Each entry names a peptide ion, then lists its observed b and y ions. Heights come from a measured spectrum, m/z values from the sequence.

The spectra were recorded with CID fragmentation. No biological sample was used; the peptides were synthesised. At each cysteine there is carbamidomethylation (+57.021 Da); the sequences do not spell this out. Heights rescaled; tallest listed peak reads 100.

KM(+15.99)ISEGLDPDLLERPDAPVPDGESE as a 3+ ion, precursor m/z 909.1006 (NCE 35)
-----
mz:276.138 int:0.1 "b2"
mz:303.152 int:0.1 "b5++"
mz:364.135 int:0.1 "y3"
mz:388.205 int:0.1 "b7++"
mz:389.222 int:0.3 "b3"
mz:421.157 int:0.2 "y4"
mz:476.254 int:0.1 "b4"
mz:494.244 int:0.3 "b9++"
mz:536.183 int:0.5 "y5"
mz:551.758 int:0.1 "b10++"
mz:605.296 int:0.5 "b5"
mz:608.300 int:0.9 "b11++"
mz:633.236 int:37.6 "y6"
mz:662.318 int:0.4 "b6"
mz:664.842 int:0.8 "b12++"
mz:699.313 int:0.8 "y13++"
mz:729.363 int:1.6 "b13++"
mz:732.305 int:0.5 "y7"
mz:755.855 int:0.7 "y14++"
mz:775.402 int:0.9 "b7"
mz:807.414 int:9.8 "b14++"
mz:812.397 int:0.7 "y15++"
mz:829.357 int:5.7 "y8"
mz:890.429 int:4.3 "b8"
mz:900.395 int:3.5 "y9"
mz:913.454 int:0.9 "b16++"
mz:918.437 int:0.2 "y17++"
mz:948.972 int:11.0 "b17++"
mz:975.950 int:0.5 "y18++"
mz:987.482 int:0.3 "b9"
mz:997.499 int:1.3 "b18++"
mz:1015.421 int:1.7 "y10"
mz:1032.492 int:0.3 "y19++"
mz:1047.033 int:100.0 "b19++"
mz:1095.559 int:0.6 "b20++"
mz:1102.509 int:0.6 "b10"
mz:1112.474 int:4.4 "y11"
mz:1125.524 int:0.4 "y21++"
mz:1153.073 int:2.7 "b21++"
mz:1169.040 int:0.3 "y22++"
mz:1181.583 int:0.7 "b22++"
mz:1215.593 int:0.6 "b11"
mz:1225.582 int:0.4 "y23++"
mz:1246.105 int:7.7 "b23++"
mz:1268.575 int:1.7 "y12"
mz:1289.621 int:1.3 "b24++"
mz:1328.677 int:0.4 "b12"
mz:1397.618 int:0.4 "y13"
mz:1457.719 int:0.4 "b13"
mz:1510.702 int:0.2 "y14"
mz:1623.786 int:0.1 "y15"
mz:1825.900 int:0.1 "b16"
-----

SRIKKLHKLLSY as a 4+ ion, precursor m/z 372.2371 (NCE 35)
-----
mz:122.574 int:0.1 "b2++"
mz:162.445 int:0.1 "b4+++"
mz:179.116 int:0.1 "b3++"
mz:182.081 int:15.4 "y1"
mz:205.143 int:0.6 "b5+++"
mz:243.163 int:0.2 "b4++"
mz:244.140 int:0.9 "b2"
mz:254.150 int:0.1 "y6+++"
mz:269.113 int:3.1 "y2"
mz:288.524 int:5.5 "b7+++"
mz:291.845 int:0.1 "y7+++"
mz:307.211 int:1.5 "b5++"
mz:312.192 int:0.2 "y5++"
mz:363.753 int:8.1 "b6++"
mz:377.241 int:1.3 "y9+++"
mz:380.721 int:0.3 "y6++"
mz:382.197 int:0.2 "y3"
mz:406.612 int:22.3 "b10+++"
mz:414.936 int:8.6 "y10+++"
mz:432.282 int:4.5 "b7++"
mz:435.622 int:100.0 "b11+++"
mz:437.263 int:0.7 "y7++"
mz:466.970 int:0.3 "y11+++"
mz:485.319 int:1.6 "b4"
mz:495.281 int:0.2 "y4"
mz:496.330 int:1.9 "b8++"
mz:501.311 int:1.3 "y8++"
mz:552.872 int:2.4 "b9++"
mz:565.358 int:0.7 "y9++"
mz:609.414 int:1.1 "b10++"
mz:613.414 int:0.4 "b5"
mz:623.376 int:1.0 "y5"
mz:699.951 int:0.1 "y11++"
mz:726.498 int:0.1 "b6"
mz:760.435 int:0.1 "y6"
mz:863.557 int:0.1 "b7"
mz:873.519 int:0.1 "y7"
-----

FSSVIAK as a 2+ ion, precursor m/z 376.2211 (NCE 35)
-----
mz:147.113 int:3.2 "y1"
mz:218.150 int:7.0 "y2"
mz:235.108 int:40.0 "b2"
mz:259.171 int:0.6 "y5++"
mz:322.140 int:0.7 "b3"
mz:331.234 int:8.2 "y3"
mz:421.208 int:1.2 "b4"
mz:430.302 int:5.8 "y4"
mz:517.334 int:100.0 "y5"
mz:534.292 int:1.9 "b5"
mz:604.366 int:41.3 "y6"
mz:605.329 int:15.0 "b6"
-----

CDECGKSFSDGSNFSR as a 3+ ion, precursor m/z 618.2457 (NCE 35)
-----
mz:175.119 int:1.4 "y1"
mz:262.135 int:10.0 "y4++"
mz:262.151 int:10.0 "y2"
mz:276.065 int:24.8 "b2"
mz:305.651 int:0.5 "y5++"
mz:334.162 int:0.4 "y6++"
mz:375.631 int:3.0 "b6++"
mz:391.675 int:8.2 "y7++"
mz:405.107 int:31.0 "b3"
mz:409.219 int:26.2 "y3"
mz:419.147 int:5.6 "b7++"
mz:435.191 int:16.3 "y8++"
mz:492.681 int:14.0 "b8++"
mz:508.725 int:14.2 "y9++"
mz:523.262 int:41.0 "y4"
mz:536.197 int:20.3 "b9++"
mz:552.241 int:19.5 "y10++"
mz:565.138 int:25.2 "b4"
mz:593.711 int:85.5 "b10++"
mz:610.294 int:78.5 "y5"
mz:622.160 int:6.6 "b5"
mz:622.221 int:6.6 "b11++"
mz:644.799 int:66.3 "y12++"
mz:665.737 int:8.9 "b12++"
mz:667.316 int:83.1 "y6"
mz:722.759 int:8.7 "b13++"
mz:724.815 int:78.8 "y13++"
mz:750.255 int:12.9 "b6"
mz:782.343 int:60.9 "y7"
mz:789.336 int:100.0 "y14++"
mz:796.293 int:12.8 "b14++"
mz:837.287 int:12.0 "b7"
mz:846.850 int:26.4 "y15++"
mz:869.375 int:70.8 "y8"
mz:984.355 int:18.6 "b8"
mz:1016.443 int:7.1 "y9"
mz:1071.387 int:10.0 "b9"
mz:1103.475 int:8.2 "y10"
mz:1186.414 int:2.0 "b10"
mz:1231.570 int:0.4 "y11"
mz:1243.435 int:0.6 "b11"
mz:1330.467 int:0.7 "b12"
-----

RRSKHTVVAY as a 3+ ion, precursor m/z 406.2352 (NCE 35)
-----
mz:157.108 int:0.1 "b2++"
mz:182.081 int:19.2 "y1"
mz:200.624 int:0.3 "b3++"
mz:253.118 int:12.8 "y2"
mz:264.672 int:1.7 "b4++"
mz:313.210 int:26.8 "b2"
mz:333.201 int:0.3 "b5++"
mz:352.187 int:0.8 "y3"
mz:383.725 int:1.2 "b6++"
mz:400.242 int:13.9 "b3"
mz:433.259 int:9.8 "b7++"
mz:452.748 int:0.5 "y8++"
mz:482.794 int:51.0 "b8++"
mz:518.312 int:100.0 "b9++"
mz:528.336 int:0.9 "b4"
mz:552.303 int:0.1 "y5"
mz:689.362 int:0.3 "y6"
-----